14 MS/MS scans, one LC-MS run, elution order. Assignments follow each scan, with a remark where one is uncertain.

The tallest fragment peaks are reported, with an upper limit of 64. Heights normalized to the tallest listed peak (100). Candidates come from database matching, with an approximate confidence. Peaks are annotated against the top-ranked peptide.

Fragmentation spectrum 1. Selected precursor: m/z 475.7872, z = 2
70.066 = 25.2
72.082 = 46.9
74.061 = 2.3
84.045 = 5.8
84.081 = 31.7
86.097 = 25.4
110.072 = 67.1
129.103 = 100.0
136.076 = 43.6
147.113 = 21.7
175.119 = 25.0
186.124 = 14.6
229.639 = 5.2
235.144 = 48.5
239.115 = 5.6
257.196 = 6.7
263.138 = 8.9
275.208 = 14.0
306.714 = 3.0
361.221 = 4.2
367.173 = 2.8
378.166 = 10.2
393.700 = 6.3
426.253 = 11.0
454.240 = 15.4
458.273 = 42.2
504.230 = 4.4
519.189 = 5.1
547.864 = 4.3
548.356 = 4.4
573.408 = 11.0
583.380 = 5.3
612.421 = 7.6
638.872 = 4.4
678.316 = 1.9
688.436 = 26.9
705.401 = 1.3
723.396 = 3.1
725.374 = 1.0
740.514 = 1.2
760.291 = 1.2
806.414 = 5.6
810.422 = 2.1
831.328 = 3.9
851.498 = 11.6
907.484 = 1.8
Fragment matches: [(129.103, "y1-H2O"), (235.144, "a2"), (72.082, "imm. V"), (136.076, "imm. Y"), (84.081, "imm. K-NH3"), (688.436, "y6"), (86.097, "imm. L/I"), (147.113, "y1"), (275.208, "y2"), (851.498, "y7"), (573.408, "y5"), (426.253, "y7(2+)"), (378.166, "b3"), (263.138, "b2"), (257.196, "y2-H2O")]
First choice: VYDLGKKK
Confidence: 0.99

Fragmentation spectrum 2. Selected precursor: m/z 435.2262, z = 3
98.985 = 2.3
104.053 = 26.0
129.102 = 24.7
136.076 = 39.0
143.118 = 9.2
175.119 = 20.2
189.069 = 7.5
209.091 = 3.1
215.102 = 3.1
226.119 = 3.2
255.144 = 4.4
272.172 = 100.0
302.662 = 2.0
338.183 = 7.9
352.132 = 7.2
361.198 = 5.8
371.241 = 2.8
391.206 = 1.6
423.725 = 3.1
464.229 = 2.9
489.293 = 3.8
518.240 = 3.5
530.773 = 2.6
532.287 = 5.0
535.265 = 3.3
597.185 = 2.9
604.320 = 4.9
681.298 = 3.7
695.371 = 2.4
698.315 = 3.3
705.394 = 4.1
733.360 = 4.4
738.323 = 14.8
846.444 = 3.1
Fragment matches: [(175.119, "y1"), (361.198, "y2"), (604.320, "y4"), (733.360, "y5"), (489.293, "y3"), (226.119, "b2-H2O"), (423.725, "y6(2+)"), (846.444, "y6"), (530.773, "y8(2+)"), (302.662, "y4(2+)")]
First choice: DKDVLEDKWR
Confidence: 0.98

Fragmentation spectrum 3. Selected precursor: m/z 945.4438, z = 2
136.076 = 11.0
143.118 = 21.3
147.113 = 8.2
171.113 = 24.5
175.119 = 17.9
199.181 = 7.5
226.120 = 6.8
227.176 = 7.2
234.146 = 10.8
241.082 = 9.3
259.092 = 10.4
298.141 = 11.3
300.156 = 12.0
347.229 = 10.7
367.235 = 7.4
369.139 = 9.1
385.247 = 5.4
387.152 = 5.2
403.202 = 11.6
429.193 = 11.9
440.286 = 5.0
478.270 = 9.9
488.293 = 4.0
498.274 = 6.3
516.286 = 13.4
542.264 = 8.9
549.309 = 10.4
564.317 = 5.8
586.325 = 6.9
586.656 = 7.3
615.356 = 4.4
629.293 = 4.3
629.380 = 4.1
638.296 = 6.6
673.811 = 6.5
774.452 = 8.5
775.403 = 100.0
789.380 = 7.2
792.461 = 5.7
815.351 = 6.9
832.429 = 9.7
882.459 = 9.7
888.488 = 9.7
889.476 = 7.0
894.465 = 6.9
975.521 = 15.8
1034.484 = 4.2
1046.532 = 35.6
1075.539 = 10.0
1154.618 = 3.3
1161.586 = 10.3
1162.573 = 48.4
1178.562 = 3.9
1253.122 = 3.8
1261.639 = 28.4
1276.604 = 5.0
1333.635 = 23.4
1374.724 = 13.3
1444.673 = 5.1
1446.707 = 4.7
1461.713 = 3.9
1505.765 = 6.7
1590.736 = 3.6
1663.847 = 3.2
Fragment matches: [(775.403, "y7"), (171.113, "b2"), (1333.635, "y13"), (143.118, "a2"), (975.521, "y9"), (300.156, "b3"), (403.202, "internal-AMLS"), (298.141, "internal-PEA"), (234.146, "y2"), (347.229, "y3"), (259.092, "internal-EE"), (549.309, "y5"), (1161.586, "y11"), (478.270, "y4"), (888.488, "y8"), (241.082, "internal-EE-H2O"), (369.139, "internal-EEQ-H2O"), (542.264, "internal-PEAML"), (147.113, "y1"), (387.152, "internal-EEQ"), (1444.673, "y14-NH3"), (1276.604, "y12"), (1590.736, "y15")]
First choice: AVEEQGDDASIPEAMLSK
Confidence: 0.99

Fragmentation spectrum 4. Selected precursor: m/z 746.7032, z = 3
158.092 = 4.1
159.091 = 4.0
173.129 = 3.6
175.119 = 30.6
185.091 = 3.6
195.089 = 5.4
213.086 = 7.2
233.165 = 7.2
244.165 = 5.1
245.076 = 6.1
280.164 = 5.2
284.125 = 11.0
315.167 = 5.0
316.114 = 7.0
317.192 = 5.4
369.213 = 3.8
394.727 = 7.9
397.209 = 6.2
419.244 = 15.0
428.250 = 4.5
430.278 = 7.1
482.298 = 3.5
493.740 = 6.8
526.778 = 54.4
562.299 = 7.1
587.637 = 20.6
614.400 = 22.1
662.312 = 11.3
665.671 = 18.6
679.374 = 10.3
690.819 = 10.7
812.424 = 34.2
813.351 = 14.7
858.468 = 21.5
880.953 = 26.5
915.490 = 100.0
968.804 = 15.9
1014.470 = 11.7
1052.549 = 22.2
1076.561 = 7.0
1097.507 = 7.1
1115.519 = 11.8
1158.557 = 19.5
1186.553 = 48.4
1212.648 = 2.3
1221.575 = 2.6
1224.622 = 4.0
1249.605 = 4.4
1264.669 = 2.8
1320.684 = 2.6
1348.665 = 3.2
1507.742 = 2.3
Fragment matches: [(915.490, "y9"), (526.778, "y10(2+)"), (1186.553, "b10"), (175.119, "y1"), (1052.549, "y10"), (614.400, "y6"), (858.468, "y8"), (1158.557, "a10"), (1115.519, "b9"), (1014.470, "b8"), (662.312, "b11(2+)"), (690.819, "b12(2+)"), (233.165, "a2"), (1097.507, "b9-H2O"), (430.278, "y4"), (562.299, "y11(2+)"), (316.114, "internal-EDA"), (245.076, "internal-ED"), (195.089, "internal-HG"), (317.192, "y3"), (158.092, "y1-NH3"), (1224.622, "y12")]
First choice: LFDRGDFYTAHGEDALLAAR
Confidence: 0.90

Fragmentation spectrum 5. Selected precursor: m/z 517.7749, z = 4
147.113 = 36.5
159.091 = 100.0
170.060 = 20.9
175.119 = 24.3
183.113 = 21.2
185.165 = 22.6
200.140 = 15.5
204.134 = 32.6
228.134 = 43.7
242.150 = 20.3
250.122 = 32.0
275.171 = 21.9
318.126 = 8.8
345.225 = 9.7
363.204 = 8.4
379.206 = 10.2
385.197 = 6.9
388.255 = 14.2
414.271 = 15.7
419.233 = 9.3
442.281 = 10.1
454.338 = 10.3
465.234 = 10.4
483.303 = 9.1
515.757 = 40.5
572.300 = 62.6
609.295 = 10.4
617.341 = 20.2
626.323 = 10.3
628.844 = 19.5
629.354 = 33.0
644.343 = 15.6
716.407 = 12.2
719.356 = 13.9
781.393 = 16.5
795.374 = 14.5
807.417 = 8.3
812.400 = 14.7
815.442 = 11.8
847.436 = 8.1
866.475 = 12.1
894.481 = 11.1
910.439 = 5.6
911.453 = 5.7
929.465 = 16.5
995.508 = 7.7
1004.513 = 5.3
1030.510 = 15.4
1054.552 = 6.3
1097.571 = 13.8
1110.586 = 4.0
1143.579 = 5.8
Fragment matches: [(159.091, "imm. W"), (572.300, "y10(2+)"), (228.134, "b2"), (515.757, "y9(2+)"), (147.113, "y1"), (250.122, "y2"), (628.844, "y11(2+)"), (929.465, "y8"), (200.140, "a2"), (1030.510, "y9"), (812.400, "b7"), (795.374, "b7-NH3"), (465.234, "y8(2+)"), (609.295, "b6-NH3"), (626.323, "b6"), (363.204, "y3"), (807.417, "y14(2+)"), (1143.579, "y10"), (911.453, "y8-H2O")]
First choice: LNLNGNWLLTASRDHLCK
Confidence: 0.99

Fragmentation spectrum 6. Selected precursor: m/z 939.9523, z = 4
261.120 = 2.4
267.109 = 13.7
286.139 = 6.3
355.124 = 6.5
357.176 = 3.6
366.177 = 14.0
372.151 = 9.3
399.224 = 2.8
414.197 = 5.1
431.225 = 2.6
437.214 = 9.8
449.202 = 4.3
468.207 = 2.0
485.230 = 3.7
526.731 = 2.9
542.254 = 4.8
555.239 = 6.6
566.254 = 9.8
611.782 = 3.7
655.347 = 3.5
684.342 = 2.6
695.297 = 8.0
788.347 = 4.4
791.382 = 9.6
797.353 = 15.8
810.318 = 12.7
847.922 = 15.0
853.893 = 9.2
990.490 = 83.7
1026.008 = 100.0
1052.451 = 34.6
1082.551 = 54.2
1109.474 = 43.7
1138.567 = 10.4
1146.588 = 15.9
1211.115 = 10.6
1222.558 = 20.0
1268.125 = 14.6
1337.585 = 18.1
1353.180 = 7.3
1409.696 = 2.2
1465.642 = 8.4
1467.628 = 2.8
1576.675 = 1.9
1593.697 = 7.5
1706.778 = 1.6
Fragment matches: [(1026.008, "y21(2+)"), (990.490, "y20(2+)"), (1082.551, "y22(2+)"), (1109.474, "b10"), (1052.451, "b9"), (1222.558, "b11"), (1337.585, "b12"), (1146.588, "y23(2+)"), (797.353, "b14(2+)"), (847.922, "y17(2+)"), (1268.125, "y25(2+)"), (366.177, "b3"), (267.109, "b2"), (810.318, "b7"), (437.214, "b4"), (566.254, "b5"), (791.382, "y16(2+)"), (372.151, "internal-DQQ"), (853.893, "b15(2+)"), (1465.642, "b13"), (695.297, "b6"), (1593.697, "b14"), (1353.180, "y27(2+)"), (555.239, "b10(2+)"), (286.139, "internal-GLD"), (414.197, "internal-GLDQ"), (788.347, "b14-H2O(2+)"), (611.782, "b11(2+)"), (357.176, "internal-LDQ"), (526.731, "b9(2+)"), (399.224, "internal-LGLD"), (684.342, "y21(3+)"), (1576.675, "b14-NH3"), (1706.778, "b15")]
First choice: [+42.0106]-SHVAEEDELGLDQQLAGLDLTSRDSQSGGSTASKGR
Confidence: 0.90

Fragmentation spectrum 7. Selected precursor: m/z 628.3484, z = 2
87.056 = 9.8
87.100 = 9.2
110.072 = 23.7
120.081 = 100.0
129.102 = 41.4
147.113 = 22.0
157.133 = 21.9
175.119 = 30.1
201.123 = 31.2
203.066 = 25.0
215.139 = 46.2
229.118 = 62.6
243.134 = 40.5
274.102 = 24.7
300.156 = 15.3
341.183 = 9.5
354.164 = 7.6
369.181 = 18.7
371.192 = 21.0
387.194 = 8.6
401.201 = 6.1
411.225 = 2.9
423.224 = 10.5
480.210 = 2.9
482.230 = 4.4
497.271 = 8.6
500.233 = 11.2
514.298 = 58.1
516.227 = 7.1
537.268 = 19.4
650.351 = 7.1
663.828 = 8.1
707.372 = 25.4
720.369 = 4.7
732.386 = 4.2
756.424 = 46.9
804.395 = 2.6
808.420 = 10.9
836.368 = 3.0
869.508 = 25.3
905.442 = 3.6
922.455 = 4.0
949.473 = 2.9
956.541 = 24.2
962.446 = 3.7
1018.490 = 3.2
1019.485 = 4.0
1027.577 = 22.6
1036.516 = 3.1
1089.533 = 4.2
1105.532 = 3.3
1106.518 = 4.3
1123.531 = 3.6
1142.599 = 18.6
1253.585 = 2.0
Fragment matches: [(229.118, "b2"), (514.298, "y4"), (756.424, "y6"), (201.123, "a2"), (175.119, "y1"), (869.508, "y7"), (274.102, "internal-DAS"), (956.541, "y8"), (1027.577, "y9"), (1142.599, "y10"), (300.156, "b3"), (497.271, "y4-NH3"), (401.201, "internal-ASLE")]
First choice: IDASLEIPLER
Confidence: 0.99
Another precursor seems to contribute: LEQELFSGGNTGINFEK, charge 3, m/z 628.31; its peaks: y1 147.113, b2 243.134, b3 371.192, y3 423.224, b4 500.233, y4 537.268, y5 650.351, y6 707.372, y7 808.420, y11 1123.531

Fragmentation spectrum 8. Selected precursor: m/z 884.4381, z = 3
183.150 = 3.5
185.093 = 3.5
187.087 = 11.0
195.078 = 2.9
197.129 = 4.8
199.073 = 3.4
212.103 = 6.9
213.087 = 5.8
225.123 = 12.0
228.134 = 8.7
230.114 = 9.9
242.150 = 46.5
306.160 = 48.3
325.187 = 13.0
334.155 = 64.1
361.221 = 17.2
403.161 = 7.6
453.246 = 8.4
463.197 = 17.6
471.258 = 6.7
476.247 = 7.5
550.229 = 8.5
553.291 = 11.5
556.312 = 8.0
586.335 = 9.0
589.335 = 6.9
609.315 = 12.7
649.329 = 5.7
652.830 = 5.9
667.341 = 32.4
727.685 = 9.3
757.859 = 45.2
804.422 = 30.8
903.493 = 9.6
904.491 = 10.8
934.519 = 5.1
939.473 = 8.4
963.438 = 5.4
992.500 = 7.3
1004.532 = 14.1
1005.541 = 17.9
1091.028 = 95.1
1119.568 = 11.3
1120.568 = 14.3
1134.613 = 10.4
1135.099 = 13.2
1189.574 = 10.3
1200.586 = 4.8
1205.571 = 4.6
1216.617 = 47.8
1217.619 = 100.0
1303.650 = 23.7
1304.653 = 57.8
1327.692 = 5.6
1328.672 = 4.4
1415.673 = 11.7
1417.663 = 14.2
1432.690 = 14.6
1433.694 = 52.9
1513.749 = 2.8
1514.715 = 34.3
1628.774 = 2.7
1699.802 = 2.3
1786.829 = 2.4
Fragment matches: [(1217.619, "b12-NH3"), (1091.028, "y20(2+)"), (242.150, "b2"), (757.859, "y13(2+)"), (1514.715, "y13"), (1120.568, "b11-NH3"), (1417.663, "y12"), (325.187, "b3-H2O"), (225.123, "b2-NH3"), (553.291, "y4"), (1119.568, "b11-H2O"), (1189.574, "y10"), (230.114, "internal-QT"), (939.473, "y8"), (453.246, "b4-H2O"), (992.500, "b10-NH3"), (212.103, "internal-QT-H2O"), (471.258, "b4"), (1205.571, "y22(2+)"), (185.093, "internal-PS"), (1786.829, "y16"), (1699.802, "y15")]
First choice: LQTQPPSLSGQPPMYSGTLDCFRK
Confidence: 0.90
Another precursor seems to contribute: FWESPDTVSQLDSVR, charge 2, m/z 883.42; its peaks: b2 334.155, y3 361.221, b3 463.197, y4 476.247, b4 550.229, y5 589.335, y7 804.422, y8 903.493, y9 1004.532, y11 1216.617, y12 1303.650, y13 1432.690

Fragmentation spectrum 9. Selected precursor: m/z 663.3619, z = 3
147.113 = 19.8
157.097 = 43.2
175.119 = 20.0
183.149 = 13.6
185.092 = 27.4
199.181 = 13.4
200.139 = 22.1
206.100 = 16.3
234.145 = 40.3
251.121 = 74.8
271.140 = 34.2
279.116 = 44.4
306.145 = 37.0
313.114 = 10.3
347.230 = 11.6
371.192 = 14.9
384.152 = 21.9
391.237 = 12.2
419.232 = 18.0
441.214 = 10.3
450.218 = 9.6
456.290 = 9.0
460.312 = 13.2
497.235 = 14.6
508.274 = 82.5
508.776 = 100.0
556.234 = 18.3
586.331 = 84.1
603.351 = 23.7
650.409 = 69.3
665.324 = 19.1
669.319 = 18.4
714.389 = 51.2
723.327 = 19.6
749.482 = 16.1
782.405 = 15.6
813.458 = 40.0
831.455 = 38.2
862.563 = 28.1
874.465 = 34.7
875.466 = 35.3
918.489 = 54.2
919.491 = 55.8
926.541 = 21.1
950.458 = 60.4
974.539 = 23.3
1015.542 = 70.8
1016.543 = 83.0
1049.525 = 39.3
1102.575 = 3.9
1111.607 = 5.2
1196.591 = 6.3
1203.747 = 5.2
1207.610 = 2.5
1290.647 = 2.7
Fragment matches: [(508.776, "y10(2+) isotope"), (1016.543, "y10 isotope"), (508.274, "y10(2+)"), (1015.542, "y10"), (919.491, "y9 isotope"), (918.489, "y9"), (234.145, "y2"), (831.455, "y8"), (875.466, "b8 isotope"), (874.465, "b8"), (603.351, "b5"), (147.113, "y1"), (556.234, "internal-PSGAQD"), (371.192, "internal-PSSV"), (460.312, "y4"), (347.230, "y3")]
First choice: VDLKFPSSVPSGAQDLISK
Confidence: 0.99
Another precursor seems to contribute: MFVGGLSWDTSK, charge 2, m/z 664.32; its peaks: b2 279.116, y4 450.218, y6 723.327, y9 950.458, y10 1049.525, y11 1196.591

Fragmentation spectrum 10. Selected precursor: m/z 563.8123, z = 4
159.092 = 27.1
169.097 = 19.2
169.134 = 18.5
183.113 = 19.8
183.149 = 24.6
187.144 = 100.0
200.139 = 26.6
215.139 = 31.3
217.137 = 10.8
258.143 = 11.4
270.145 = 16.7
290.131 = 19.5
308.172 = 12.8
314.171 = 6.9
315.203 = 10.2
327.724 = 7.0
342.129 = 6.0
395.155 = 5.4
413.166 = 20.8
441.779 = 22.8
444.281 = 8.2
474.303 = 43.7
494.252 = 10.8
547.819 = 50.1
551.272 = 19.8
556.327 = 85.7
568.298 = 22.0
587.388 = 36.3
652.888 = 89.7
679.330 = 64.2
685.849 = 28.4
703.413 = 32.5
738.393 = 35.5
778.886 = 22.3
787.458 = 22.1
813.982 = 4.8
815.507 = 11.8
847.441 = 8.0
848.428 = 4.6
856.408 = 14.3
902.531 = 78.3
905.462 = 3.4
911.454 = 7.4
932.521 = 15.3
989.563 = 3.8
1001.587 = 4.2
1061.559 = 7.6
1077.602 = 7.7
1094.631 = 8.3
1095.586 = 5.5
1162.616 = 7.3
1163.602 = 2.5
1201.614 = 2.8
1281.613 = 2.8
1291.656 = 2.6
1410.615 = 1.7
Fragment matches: [(652.888, "y11(2+)"), (679.330, "b6"), (547.819, "y9(2+)"), (703.413, "y12(2+)"), (685.849, "b13(2+)"), (159.092, "imm. W"), (441.779, "y7(2+)"), (787.458, "y14(2+)"), (551.272, "b5"), (270.145, "internal-PAT"), (308.172, "b3"), (494.252, "b4"), (1094.631, "y9"), (847.441, "b16-H2O(2+)"), (1077.602, "y9-NH3"), (327.724, "y5(2+)")]
First choice: HGLWGQPATPLPDVELRLPR
Confidence: 0.90

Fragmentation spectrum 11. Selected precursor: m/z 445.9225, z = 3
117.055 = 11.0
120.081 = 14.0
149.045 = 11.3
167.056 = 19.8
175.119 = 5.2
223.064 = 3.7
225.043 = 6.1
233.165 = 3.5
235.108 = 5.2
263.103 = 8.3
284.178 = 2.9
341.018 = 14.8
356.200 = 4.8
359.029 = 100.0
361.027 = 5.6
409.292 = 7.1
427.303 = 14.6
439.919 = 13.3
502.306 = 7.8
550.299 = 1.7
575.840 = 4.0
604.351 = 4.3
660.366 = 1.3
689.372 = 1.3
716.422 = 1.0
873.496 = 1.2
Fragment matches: [(120.081, "imm. F"), (439.919, "prec-H2O(3+)"), (502.306, "y8(2+)"), (175.119, "y1"), (604.351, "y10(2+)"), (575.840, "y9(2+)"), (550.299, "y4"), (689.372, "y5-NH3"), (873.496, "y7-NH3")]
First choice: QGFIALRDLFR
Confidence: 0.99

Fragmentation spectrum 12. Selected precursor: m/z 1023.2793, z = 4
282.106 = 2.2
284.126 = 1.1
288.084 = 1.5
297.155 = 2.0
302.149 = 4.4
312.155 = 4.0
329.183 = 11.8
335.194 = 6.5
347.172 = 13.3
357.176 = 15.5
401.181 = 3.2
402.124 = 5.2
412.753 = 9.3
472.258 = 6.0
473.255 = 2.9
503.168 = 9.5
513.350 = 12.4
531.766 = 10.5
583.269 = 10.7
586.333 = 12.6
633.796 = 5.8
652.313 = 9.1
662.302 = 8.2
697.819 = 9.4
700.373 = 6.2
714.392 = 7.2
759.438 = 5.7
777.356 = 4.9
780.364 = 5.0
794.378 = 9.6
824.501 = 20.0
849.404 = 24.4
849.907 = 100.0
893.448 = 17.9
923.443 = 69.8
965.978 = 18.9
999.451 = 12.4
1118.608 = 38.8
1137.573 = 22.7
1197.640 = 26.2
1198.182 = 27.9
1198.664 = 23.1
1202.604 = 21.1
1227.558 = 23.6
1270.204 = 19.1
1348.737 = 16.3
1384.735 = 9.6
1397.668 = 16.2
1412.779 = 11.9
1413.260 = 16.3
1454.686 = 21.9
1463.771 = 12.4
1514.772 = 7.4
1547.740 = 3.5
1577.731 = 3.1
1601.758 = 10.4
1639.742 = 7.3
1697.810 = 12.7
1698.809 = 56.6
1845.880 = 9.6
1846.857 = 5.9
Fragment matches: [(1202.604, "y34(3+)"), (824.501, "y7"), (1348.737, "y25(2+)"), (357.176, "b3"), (513.350, "y4"), (1412.779, "y27(2+)"), (329.183, "a3"), (583.269, "b10(2+)"), (531.766, "b9(2+)"), (697.819, "b13(2+)"), (412.753, "y7(2+)"), (662.302, "b12(2+)"), (1514.772, "y29(2+)"), (633.796, "b11(2+)")]
First choice: [+42.0106]-SNLKPDVEHCTGAGTGSPLEEEVRTLFVSGLPVDIKPR
Confidence: 0.60
Another precursor seems to contribute: AQFPFGGLLDSMQTSETSK, charge 2, m/z 1022.49; its peaks: y3 335.194, b3 347.172, y6 652.313, y16 1697.810

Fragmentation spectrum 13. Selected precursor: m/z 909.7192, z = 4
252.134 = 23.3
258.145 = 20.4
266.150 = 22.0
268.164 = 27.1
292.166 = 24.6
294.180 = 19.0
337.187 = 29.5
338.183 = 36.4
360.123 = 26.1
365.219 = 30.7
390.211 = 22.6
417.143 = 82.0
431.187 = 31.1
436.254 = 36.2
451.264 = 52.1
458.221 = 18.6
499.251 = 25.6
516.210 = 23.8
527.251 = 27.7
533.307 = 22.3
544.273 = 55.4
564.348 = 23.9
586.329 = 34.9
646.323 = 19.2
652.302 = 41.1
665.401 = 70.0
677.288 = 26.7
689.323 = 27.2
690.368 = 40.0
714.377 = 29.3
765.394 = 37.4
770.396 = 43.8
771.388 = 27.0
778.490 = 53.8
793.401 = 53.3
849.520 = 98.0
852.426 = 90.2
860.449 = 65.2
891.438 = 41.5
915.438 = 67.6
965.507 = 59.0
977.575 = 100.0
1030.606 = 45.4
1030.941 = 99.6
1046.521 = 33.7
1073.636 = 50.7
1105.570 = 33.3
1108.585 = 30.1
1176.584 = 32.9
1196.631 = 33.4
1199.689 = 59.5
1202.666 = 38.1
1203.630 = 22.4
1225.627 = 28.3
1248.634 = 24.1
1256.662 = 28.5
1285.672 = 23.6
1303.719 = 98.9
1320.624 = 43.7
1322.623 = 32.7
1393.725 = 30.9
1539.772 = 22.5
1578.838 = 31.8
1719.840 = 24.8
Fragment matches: [(977.575, "y8"), (849.520, "y7"), (665.401, "y5"), (860.449, "y15(2+)"), (544.273, "b5"), (778.490, "y6"), (793.401, "b15-H2O(2+)"), (451.264, "y3"), (1073.636, "y9-NH3"), (891.438, "b8"), (338.183, "y2"), (1105.570, "b10"), (1176.584, "b11"), (527.251, "b5-NH3"), (564.348, "y4")]
First choice: TGKQEEAFTLAQEVAALEPTDDNSLQALTILYR
Confidence: 0.90

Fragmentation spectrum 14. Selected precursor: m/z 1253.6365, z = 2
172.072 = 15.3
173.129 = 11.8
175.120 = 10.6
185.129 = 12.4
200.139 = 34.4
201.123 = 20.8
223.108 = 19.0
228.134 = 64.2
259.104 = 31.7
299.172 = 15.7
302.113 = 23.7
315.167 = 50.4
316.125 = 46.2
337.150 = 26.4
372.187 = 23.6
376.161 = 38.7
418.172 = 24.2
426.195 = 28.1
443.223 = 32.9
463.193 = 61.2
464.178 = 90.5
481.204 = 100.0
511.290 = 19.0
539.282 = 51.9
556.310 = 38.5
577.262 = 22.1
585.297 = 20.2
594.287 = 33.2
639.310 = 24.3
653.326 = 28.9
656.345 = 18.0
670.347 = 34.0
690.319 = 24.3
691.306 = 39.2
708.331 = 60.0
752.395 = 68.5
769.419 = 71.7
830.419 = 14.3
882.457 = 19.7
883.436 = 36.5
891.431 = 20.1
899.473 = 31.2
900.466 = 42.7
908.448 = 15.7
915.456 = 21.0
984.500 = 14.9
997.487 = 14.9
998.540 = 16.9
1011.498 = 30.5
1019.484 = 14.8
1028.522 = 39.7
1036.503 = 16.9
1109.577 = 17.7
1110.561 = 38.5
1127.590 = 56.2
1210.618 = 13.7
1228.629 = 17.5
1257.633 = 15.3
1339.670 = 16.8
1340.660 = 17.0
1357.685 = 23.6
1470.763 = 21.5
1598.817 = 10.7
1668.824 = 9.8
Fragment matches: [(481.204, "y5"), (464.178, "y5-NH3"), (769.419, "b8"), (752.395, "b8-NH3"), (228.134, "internal-IN"), (463.193, "y5-H2O"), (708.331, "y7"), (1127.590, "b11"), (539.282, "b6-NH3"), (315.167, "internal-SIN"), (316.125, "internal-SGNG"), (900.466, "b9"), (1028.522, "b10"), (691.306, "y7-NH3"), (376.161, "y4-H2O"), (556.310, "b6"), (1110.561, "b11-NH3"), (883.436, "b9-NH3"), (200.139, "internal-IN-CO"), (670.347, "b7"), (594.287, "y6"), (443.223, "b5"), (259.104, "internal-NSG"), (1011.498, "b10-NH3"), (653.326, "b7-NH3"), (426.195, "b5-NH3"), (337.150, "y3"), (690.319, "y7-H2O"), (1357.685, "b13"), (372.187, "internal-NSGI"), (577.262, "y6-NH3"), (1470.763, "b14"), (201.123, "internal-VT"), (891.431, "y9-NH3"), (882.457, "b9-H2O"), (223.108, "y2"), (1109.577, "b11-H2O"), (1228.629, "b12"), (1340.660, "b13-NH3"), (1036.503, "y10"), (1339.670, "b13-H2O"), (299.172, "b3"), (908.448, "y9"), (172.072, "internal-GN"), (1019.484, "y10-NH3"), (1210.618, "b12-H2O"), (185.129, "b2"), (173.129, "internal-VT-CO"), (1598.817, "b15"), (1668.824, "b16-NH3")]
First choice: LANSGINVMQVTELQSINISGNGF
Confidence: 0.99

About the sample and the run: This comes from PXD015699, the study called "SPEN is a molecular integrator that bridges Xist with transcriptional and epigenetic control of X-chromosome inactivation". Organism(s): Mus musculus. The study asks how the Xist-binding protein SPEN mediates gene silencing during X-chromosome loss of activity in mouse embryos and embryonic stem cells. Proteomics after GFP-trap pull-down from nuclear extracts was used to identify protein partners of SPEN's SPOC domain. Experimental condition: material: nuclear extract; extract: GFP-trap immunoprecipitate. The sample was digested using trypsin. The peptide ions were fragmented by HCD; the mass spectrometer was Q Exactive HF-X.